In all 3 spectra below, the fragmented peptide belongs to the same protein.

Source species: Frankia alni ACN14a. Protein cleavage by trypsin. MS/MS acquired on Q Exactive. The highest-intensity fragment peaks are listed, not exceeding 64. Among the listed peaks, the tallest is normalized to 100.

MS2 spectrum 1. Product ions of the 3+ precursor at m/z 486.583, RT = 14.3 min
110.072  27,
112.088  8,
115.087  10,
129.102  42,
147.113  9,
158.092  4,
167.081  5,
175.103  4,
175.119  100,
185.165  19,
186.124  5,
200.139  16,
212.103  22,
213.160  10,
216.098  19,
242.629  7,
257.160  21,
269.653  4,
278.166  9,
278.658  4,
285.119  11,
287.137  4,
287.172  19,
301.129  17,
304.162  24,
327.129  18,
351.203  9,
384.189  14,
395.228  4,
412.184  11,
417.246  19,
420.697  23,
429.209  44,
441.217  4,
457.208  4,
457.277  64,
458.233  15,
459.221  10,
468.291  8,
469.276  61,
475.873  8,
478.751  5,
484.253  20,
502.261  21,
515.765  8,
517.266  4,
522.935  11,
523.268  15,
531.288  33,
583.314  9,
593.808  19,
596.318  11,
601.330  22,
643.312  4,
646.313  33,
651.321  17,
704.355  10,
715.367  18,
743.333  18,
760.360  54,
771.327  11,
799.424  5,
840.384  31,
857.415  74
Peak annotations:
- 175.119: y1
- 304.162: y2
- 417.246: y3
- 531.288: y4
- 646.313: y5
- 760.360: y6
- 857.415: y7
- 429.209: y7^2
- 200.139: b2
- 287.172: b3
- 502.261: b5
- 601.330: b6
- 158.092: y1-NH3
- 287.137: y2-NH3
- 743.333: y6-NH3
- 840.384: y7-NH3
- 420.697: y7-NH3^2
- 484.253: b5-H2O
- 242.629: b5-H2O^2
- 583.314: b6-H2O
- 212.103: int(PN)
- 216.098: int(SQ)
- 327.129: int(PND)
- 457.208: int(NDNI)
- 112.088: imm. R-NH3
Top candidate: AKSQSVPNDNIER (prob. 99%)

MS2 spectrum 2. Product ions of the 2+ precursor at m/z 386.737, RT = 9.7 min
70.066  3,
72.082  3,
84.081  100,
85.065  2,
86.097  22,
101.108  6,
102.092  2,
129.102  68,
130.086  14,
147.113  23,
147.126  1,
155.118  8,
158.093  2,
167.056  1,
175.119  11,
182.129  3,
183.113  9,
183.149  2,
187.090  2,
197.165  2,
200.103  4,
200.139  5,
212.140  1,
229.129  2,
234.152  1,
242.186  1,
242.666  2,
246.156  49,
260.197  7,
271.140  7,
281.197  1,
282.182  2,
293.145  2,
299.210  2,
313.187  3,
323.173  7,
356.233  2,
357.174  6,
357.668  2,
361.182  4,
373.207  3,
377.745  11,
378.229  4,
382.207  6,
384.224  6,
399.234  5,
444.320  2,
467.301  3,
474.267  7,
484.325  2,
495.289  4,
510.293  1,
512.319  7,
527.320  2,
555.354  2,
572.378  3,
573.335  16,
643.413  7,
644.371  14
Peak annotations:
- 175.119: y1
- 246.156: y2
- 361.182: y3
- 474.267: y4
- 573.335: y5
- 644.371: y6
- 200.139: b2
- 299.210: b3
- 527.320: b5
- 158.093: y1-NH3
- 229.129: y2-NH3
- 182.129: b2-H2O
- 183.113: b2-NH3
- 281.197: b3-H2O
- 282.182: b3-NH3
- 510.293: b5-NH3
- 101.108: a1
- 378.229: prec-NH3^2
- 72.082: imm. V
- 84.081: imm. K-NH3
- 86.097: imm. L/I
Top candidate: KAVIDAR (prob. 99%)
Probably mixed in: KAQAIIK (2+), giving y1 147.113, y2 260.197, b4 399.234, y4 444.320, b5 512.319, y5 572.378, y6 643.413

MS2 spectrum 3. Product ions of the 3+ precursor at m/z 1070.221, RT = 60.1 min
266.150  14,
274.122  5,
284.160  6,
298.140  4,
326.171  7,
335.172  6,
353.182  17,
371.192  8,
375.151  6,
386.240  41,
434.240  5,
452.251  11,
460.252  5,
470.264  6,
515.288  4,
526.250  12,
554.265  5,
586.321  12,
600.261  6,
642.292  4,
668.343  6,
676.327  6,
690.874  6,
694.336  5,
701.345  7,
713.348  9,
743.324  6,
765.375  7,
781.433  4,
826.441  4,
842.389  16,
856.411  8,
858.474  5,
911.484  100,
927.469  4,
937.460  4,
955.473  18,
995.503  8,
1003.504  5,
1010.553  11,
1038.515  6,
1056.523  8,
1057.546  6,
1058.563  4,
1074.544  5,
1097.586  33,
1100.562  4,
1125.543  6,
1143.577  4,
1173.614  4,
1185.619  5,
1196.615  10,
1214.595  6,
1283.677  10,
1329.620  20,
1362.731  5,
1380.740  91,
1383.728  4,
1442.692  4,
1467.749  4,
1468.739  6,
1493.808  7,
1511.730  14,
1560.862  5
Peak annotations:
- 386.240: y4
- 515.288: y5
- 586.321: y6
- 701.345: y7
- 911.484: y9
- 1010.553: y10
- 1097.586: y11
- 1283.677: y13
- 1380.740: y14
- 690.874: y14^2
- 1493.808: y15
- 600.261: b7
- 713.348: b8
- 842.389: b9
- 955.473: b10
- 1056.523: b11
- 1214.595: b13
- 1329.620: b14
- 1442.692: b15
- 1362.731: y14-H2O
- 937.460: b10-H2O
- 1038.515: b11-H2O
- 1125.543: b12-H2O
- 1511.730: b16-H2O
- 266.150: int(PSV-H2O)
- 284.160: int(PSV)
- 298.140: int(AEP)
- 326.171: int(PLD)
- 371.192: int(PSVS)
- 375.151: int(TSAD)
- 470.264: int(PSVSV)
- 526.250: int(PLDAE)
Top candidate: VAAGDADLEITSADISWLPSVSVPLDAEPAAK (prob. 90%)

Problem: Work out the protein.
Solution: Probable transcriptional regulatory protein FRAAL2138 (FRAAL2138, Q0RNU9).

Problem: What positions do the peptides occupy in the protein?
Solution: KAVIDAR (14-20), AKSQSVPNDNIER (56-68), VAAGDADLEITSADISWLPSVSVPLDAEPAAK (187-218).

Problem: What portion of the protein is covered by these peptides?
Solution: Of the 251 residues in the protein, the peptides cover 52, or 21%.